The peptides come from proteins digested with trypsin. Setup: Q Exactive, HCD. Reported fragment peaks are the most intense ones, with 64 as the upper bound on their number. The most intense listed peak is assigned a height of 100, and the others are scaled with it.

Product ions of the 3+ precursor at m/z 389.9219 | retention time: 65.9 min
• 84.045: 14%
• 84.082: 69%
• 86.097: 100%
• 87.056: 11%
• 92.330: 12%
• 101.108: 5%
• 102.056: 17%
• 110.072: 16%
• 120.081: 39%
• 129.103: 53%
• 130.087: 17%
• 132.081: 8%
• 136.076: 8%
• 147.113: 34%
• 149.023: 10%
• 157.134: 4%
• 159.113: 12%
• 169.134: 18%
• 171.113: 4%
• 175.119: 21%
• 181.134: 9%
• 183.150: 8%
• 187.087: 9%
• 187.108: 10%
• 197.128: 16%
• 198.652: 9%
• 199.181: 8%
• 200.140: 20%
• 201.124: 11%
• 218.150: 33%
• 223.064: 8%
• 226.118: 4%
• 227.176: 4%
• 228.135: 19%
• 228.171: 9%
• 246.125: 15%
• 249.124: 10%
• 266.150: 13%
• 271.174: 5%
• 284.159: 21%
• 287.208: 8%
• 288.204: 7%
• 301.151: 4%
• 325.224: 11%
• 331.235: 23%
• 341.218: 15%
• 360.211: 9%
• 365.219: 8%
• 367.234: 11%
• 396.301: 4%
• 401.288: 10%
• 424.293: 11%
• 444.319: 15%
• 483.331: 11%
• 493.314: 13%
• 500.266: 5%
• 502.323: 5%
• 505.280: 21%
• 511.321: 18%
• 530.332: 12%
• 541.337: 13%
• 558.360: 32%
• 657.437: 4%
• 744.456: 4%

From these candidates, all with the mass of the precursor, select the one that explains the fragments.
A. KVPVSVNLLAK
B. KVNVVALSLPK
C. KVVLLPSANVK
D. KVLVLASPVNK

Option A.

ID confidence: near certain
Fragment assignments: 86.10 immonium L/I | 84.08 immonium K-NH3 | 129.10 y1-H2O | 147.11 y1 | 218.15 y2 | 558.36 y5 | 331.24 y3 | 284.16 internal PVS | 200.14 y2-H2O | 511.32 b5 | 130.09 y1-NH3 | 341.22 internal NLL | 444.32 y4 | 541.34 y5-NH3 | 266.15 internal PVS-H2O | 493.31 b5-H2O | 325.22 b3 | 483.33 a5 | 424.29 b4 | 87.06 immonium N | 201.12 y2-NH3 | 228.17 b2 | 271.17 y5-NH3(2+) | 502.32 b10-H2O(2+) | 101.11 a1 | 301.15 internal SVN | 657.44 y6 | 396.30 a4